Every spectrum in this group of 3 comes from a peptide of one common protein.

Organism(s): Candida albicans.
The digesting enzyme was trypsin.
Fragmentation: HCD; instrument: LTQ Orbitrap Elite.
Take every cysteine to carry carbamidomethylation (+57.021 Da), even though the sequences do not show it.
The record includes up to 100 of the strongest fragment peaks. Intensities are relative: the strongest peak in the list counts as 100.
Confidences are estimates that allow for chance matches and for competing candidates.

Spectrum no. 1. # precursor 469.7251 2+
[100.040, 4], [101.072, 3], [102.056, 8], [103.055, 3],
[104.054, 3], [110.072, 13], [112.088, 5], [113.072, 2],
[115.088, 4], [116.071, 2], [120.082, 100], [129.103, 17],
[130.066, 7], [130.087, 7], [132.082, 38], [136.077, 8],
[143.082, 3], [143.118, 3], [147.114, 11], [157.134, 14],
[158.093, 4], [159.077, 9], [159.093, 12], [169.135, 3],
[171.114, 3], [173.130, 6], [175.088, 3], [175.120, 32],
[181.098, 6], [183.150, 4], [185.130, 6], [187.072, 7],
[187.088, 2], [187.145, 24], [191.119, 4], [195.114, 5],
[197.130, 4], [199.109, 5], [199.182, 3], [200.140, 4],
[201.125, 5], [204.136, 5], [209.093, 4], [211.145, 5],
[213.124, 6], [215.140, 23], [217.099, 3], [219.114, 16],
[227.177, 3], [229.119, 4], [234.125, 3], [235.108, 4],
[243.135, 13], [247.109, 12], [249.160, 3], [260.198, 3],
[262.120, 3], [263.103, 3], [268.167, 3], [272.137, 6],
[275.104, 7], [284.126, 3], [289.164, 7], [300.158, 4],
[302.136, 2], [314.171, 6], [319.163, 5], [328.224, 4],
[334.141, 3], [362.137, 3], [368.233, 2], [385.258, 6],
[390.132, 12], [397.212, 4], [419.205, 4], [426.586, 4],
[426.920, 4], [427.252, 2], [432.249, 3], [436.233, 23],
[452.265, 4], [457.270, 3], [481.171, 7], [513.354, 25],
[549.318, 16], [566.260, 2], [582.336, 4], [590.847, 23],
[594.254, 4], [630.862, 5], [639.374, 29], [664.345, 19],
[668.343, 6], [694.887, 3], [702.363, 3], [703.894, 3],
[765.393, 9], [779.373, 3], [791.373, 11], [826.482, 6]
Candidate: [+42.0106]-MTEVFNR - confident
Peaks accounted for:
175.120 → y1
289.164 → y2
436.233 → y3
664.345 → y5
765.393 → y6
158.093 → y1-NH3
272.137 → y2-NH3
419.205 → y3-NH3
247.109 → a2
102.056 → imm(E)
104.054 → imm(M)
112.088 → imm(R-NH3)
120.082 → imm(F)

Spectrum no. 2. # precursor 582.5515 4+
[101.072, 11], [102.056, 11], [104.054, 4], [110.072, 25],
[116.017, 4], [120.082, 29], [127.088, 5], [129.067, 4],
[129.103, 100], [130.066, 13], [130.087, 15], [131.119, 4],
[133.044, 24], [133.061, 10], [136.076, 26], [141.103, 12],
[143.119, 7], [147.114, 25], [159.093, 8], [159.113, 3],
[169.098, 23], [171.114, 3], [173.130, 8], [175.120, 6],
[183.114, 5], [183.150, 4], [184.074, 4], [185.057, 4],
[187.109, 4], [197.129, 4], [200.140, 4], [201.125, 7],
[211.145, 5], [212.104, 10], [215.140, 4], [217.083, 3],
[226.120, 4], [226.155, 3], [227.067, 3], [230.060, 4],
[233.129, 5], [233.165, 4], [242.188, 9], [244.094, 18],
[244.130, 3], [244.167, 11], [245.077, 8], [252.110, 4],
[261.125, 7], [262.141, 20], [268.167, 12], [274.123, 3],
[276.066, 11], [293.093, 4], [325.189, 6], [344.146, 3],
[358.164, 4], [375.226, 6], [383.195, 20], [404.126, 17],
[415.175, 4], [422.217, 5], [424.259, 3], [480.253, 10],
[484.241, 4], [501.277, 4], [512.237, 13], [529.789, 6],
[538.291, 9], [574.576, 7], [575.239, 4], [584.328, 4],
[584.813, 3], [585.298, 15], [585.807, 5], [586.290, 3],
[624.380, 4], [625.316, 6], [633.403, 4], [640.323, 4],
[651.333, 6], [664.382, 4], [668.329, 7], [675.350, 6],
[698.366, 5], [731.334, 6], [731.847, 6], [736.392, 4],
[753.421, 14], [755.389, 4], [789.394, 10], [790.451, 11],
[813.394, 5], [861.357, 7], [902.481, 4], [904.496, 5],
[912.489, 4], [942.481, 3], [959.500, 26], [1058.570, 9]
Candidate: IKPAVDELCDQVGLNHYIDK - confident
Peaks accounted for:
147.114 → y1
262.141 → y2
375.226 → y3
538.291 → y4
675.350 → y5
789.394 → y6
902.481 → y7
959.500 → y8
480.253 → y8^2
1058.570 → y9
529.789 → y9^2
651.333 → y11^2
242.188 → b2
624.380 → b6
753.421 → b7
129.103 → y1-H2O
130.087 → y1-NH3
244.130 → y2-H2O
942.481 → y8-NH3
584.813 → y10-H2O^2
197.129 → b4-NH3^2
736.392 → b7-NH3
268.167 → int PAV
344.146 → int VDE
358.164 → int DEL
383.195 → int PAVD
404.126 → int CDQ
415.175 → int NHY
422.217 → int GLNH
512.237 → int PAVDE
101.072 → imm(Q)
102.056 → imm(E)
110.072 → imm(H)
133.044 → imm(C(cam))
136.076 → imm(Y)

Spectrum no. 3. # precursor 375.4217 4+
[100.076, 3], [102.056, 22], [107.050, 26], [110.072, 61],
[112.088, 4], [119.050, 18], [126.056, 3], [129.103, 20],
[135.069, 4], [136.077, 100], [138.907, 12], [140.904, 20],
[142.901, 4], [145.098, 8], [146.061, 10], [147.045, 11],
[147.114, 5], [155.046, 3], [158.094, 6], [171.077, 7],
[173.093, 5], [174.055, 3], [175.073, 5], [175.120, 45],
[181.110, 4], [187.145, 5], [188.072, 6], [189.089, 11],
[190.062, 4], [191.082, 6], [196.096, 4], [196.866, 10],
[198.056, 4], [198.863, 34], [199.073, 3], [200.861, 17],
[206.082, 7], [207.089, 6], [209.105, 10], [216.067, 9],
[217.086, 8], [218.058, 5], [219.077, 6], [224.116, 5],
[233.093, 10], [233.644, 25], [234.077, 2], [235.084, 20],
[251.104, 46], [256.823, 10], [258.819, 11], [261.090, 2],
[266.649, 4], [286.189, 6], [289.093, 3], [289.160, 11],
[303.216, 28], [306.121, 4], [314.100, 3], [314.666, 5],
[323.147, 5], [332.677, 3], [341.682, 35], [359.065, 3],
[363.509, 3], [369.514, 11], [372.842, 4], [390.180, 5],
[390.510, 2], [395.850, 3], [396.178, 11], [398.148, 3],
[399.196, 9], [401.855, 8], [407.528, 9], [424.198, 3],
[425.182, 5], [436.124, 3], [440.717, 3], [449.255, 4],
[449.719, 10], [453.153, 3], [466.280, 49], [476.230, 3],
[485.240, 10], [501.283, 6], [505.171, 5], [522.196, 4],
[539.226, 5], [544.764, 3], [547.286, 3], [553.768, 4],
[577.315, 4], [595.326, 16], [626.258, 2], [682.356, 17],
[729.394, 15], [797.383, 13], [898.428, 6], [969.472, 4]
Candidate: DYNHATDSEYKR - confident
Peaks accounted for:
175.120 → y1
303.216 → y2
466.280 → y3
233.644 → y3^2
595.326 → y4
682.356 → y5
341.682 → y5^2
797.383 → y6
399.196 → y6^2
898.428 → y7
449.719 → y7^2
969.472 → y8
485.240 → y8^2
553.768 → y9^2
369.514 → y9^3
407.528 → y10^3
158.094 → y1-NH3
286.189 → y2-NH3
449.255 → y3-NH3
577.315 → y4-H2O
289.160 → y4-H2O^2
332.677 → y5-H2O^2
440.717 → y7-H2O^2
476.230 → y8-H2O^2
544.764 → y9-H2O^2
261.090 → b2-H2O
251.104 → a2
145.098 → int AT-CO
173.093 → int AT
181.110 → int HA-CO
209.105 → int HA
323.147 → int NHA
424.198 → int NHAT
425.182 → int HATD
102.056 → imm(E)
110.072 → imm(H)
112.088 → imm(R-NH3)
136.077 → imm(Y)

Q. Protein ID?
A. Smr domain-containing protein (CAALFM_C206920CA, Q59Z54).

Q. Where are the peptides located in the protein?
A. MTEVFNR (1-7), DYNHATDSEYKR (19-30), IKPAVDELCDQVGLNHYIDK (145-164).

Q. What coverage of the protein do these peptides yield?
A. 39 of the 256 residues, or 15%.